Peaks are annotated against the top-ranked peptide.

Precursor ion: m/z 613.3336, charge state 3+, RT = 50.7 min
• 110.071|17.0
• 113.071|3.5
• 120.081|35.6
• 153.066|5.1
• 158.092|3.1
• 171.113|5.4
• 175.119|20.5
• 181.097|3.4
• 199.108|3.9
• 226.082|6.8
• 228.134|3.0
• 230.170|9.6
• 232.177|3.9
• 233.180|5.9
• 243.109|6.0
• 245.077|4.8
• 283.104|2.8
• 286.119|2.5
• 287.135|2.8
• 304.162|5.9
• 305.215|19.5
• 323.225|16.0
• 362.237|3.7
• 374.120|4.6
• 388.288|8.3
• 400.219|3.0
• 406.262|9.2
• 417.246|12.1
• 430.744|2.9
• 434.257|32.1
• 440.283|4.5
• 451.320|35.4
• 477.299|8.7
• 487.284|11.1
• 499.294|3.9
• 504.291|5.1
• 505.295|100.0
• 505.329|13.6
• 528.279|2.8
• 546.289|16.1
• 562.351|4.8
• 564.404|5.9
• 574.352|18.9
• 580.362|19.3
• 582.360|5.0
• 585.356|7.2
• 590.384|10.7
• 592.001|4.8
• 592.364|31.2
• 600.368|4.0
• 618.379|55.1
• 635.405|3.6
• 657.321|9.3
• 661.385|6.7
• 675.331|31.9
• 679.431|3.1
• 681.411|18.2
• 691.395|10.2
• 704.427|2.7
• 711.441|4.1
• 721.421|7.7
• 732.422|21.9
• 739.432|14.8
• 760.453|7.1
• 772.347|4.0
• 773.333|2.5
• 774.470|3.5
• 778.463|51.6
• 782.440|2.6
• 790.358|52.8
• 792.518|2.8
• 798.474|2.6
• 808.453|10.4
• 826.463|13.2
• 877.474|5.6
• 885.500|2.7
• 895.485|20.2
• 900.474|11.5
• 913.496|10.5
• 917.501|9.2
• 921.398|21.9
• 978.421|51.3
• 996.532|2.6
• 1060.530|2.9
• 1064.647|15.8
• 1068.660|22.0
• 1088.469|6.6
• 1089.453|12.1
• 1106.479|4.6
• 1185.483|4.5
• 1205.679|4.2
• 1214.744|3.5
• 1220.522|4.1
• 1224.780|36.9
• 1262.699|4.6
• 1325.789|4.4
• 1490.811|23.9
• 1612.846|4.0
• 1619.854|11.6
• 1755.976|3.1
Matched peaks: 451.320 = y_1, 580.362 = y_2, 681.411 = y_3, 778.463 = y_4, 406.262 = b_1, 505.329 = b_2, 592.364 = b_3, 739.432 = b_4, 826.463 = b_5, 913.496 = b_6, 1060.530 = b_7, 562.351 = y_2-H2O, 760.453 = y_4-H2O, 574.352 = b_3-H2O, 721.421 = b_4-H2O, 808.453 = b_5-H2O, 895.485 = b_6-H2O, 996.532 = b_7-CH4SO, 711.441 = a_4, 798.474 = a_5, 885.500 = a_6, 592.001 = precursor-CH4SO+++, 120.081 = imm(F), 305.215 = intact tag
Peptide call: [TMTpro]-TVSFSSM[Oxidation]PTEK[TMTpro]
Probability: 99%
Mods: a TMTpro tag on the N-terminus, oxidation on M7 and a TMTpro tag on K11
Molecular formula: C68[13C]14H134N14[15N]4O26S
Calculated monoisotopic mass: 1836.9788 Da
Precursor error: +0.1 ppm
Explained intensity: 30%
Source protein: Phosphoinositide phospholipase C (Plcl2, F1M324)
Neutral mass: 1836.979 Da

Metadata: The sample is from Rattus norvegicus. The digest was prepared with trypsin. Instrument used: Q Exactive HF.